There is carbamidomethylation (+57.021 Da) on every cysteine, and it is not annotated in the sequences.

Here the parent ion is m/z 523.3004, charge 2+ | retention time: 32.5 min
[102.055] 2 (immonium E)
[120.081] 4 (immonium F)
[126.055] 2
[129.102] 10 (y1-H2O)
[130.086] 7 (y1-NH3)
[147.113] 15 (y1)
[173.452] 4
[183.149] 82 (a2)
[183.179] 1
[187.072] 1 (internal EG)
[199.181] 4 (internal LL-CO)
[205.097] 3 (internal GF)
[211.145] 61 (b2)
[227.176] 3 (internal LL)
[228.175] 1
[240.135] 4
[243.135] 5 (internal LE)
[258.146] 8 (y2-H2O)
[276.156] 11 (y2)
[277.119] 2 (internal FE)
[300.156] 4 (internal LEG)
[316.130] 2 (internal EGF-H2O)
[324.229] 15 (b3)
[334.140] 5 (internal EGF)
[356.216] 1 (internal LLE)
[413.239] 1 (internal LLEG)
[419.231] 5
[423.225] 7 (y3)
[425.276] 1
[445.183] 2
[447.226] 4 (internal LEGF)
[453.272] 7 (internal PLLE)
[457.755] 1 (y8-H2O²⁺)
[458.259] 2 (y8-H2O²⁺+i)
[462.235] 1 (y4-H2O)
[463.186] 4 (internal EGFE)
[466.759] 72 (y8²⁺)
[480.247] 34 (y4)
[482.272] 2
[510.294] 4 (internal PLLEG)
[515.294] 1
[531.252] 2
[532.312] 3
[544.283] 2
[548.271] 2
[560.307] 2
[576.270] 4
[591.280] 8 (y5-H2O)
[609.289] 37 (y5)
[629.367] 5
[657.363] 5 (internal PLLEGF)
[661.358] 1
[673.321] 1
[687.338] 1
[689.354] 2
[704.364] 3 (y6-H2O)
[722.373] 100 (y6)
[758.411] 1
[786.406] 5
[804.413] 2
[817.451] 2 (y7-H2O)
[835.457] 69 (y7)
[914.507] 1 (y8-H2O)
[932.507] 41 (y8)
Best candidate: IPLLEGFEK
Confidence in the match: 0.99
Precursor error: +0.7 ppm
Explained intensity: 92%
Backbone bonds with an ion: 8 of 8
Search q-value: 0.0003
Organism: Fusobacterium nucleatum
Observed mass: 1044.586 Da
Residues the ladder does not order: none

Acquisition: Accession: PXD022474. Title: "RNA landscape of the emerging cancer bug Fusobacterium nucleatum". Sampled organism(s): Fusobacterium nucleatum subsp. nucleatum ATCC 23726. Conditions of this sample: strain: ATCC 23726. Proteolysis: trypsin. The instrument was Orbitrap Fusion, and the fragmentation method was HCD.